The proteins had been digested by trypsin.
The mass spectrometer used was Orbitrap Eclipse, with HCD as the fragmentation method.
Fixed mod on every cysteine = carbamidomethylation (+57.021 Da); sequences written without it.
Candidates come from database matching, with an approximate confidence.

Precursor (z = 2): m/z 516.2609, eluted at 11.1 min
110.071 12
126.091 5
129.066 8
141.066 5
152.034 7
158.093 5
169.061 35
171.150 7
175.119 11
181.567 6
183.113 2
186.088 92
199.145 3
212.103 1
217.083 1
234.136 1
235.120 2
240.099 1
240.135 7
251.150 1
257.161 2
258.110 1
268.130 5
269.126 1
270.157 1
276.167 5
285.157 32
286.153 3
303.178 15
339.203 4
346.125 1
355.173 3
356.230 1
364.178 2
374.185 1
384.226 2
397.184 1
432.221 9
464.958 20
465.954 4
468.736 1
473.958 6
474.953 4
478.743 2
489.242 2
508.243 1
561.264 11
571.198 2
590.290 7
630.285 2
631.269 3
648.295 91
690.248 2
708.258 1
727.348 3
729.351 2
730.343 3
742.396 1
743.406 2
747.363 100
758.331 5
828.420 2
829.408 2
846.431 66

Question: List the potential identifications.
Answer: GQVVSEEQR
ID confidence: very strong, 99%

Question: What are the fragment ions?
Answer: y1+ = 175.119, y2+ = 303.178, y3+ = 432.221, y4+ = 561.264, y5+ = 648.295, y6+ = 747.363, y6++ = 374.185, y7+ = 846.431, b2+ = 186.088, b3+ = 285.157, b4+ = 384.226, y2-NH3+ = 286.153, y5-H2O+ = 630.285, y5-NH3+ = 631.269, y6-NH3+ = 730.343, y7-H2O+ = 828.420, y7-NH3+ = 829.408, y8-H2O++ = 478.743, b2-NH3+ = 169.061, b3-NH3+ = 268.130, a2+ = 158.093, a3+ = 257.161, a4+ = 356.230, int. VV-CO = 171.150, int. VV = 199.145, int. SE = 217.083, int. EQ-H2O = 240.099, int. EQ = 258.110, int. SEE = 346.125

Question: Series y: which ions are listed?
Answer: y1, y2, y3, y4, y5, y6 and y7.